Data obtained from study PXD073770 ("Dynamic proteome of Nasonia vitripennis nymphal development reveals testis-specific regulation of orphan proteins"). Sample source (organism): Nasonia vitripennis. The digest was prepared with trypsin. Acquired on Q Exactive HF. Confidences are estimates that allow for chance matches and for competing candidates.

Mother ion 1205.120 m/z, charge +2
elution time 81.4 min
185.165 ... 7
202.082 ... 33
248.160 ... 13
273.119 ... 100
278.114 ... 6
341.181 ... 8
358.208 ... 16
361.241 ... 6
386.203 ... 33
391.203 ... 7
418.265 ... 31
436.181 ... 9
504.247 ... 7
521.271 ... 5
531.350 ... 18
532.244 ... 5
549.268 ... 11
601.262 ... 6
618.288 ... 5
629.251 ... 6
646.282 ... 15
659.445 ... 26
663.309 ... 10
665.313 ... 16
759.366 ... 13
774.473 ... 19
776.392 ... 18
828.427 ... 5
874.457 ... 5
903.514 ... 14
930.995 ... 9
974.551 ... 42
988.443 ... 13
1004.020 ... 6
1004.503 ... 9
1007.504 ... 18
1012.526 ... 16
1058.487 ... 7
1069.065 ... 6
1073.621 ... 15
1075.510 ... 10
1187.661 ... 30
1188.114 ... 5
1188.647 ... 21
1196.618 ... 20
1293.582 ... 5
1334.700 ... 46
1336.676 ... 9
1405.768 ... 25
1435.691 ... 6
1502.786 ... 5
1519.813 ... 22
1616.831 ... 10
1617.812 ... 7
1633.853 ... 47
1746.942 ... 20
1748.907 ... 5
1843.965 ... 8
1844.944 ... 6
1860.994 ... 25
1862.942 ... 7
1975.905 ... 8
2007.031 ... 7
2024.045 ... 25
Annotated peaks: b2 = 202.08; y2 = 248.16; b3 = 273.12; internal YN = 278.11; a4 = 358.21; y3 = 361.24; b4 = 386.20; y4 = 418.27; a5 = 521.27; y5 = 531.35; b5-NH3 = 532.24; b5 = 549.27; b6-NH3 = 646.28; y6 = 659.45; b6 = 663.31; b7-NH3 = 759.37; y7 = 774.47; b7 = 776.39; y8 = 903.51; y17(2+) = 931.00; y9 = 974.55; y18-NH3(2+) = 1004.02; y18(2+) = 1012.53; b10-NH3 = 1058.49; y19(2+) = 1069.07; y10 = 1073.62; b10 = 1075.51; y11 = 1187.66; parent-NH3(2+) = 1196.62; y13 = 1405.77; b13 = 1435.69; y14-NH3 = 1502.79; y14 = 1519.81; y15-NH3 = 1616.83; y15 = 1633.85; y16 = 1746.94; y17-NH3 = 1843.97; y17 = 1860.99; y18-NH3 = 2007.03; y18 = 2024.05
Assignment: SNAIYNLNNAFNVAEDKLGLTK
ID confidence: very strong
PTMs: none
Elemental formula: C106H169N29O35
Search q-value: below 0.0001
Measured neutral mass: 2408.225 Da
Order taken from the database: S1-N2, T21-K22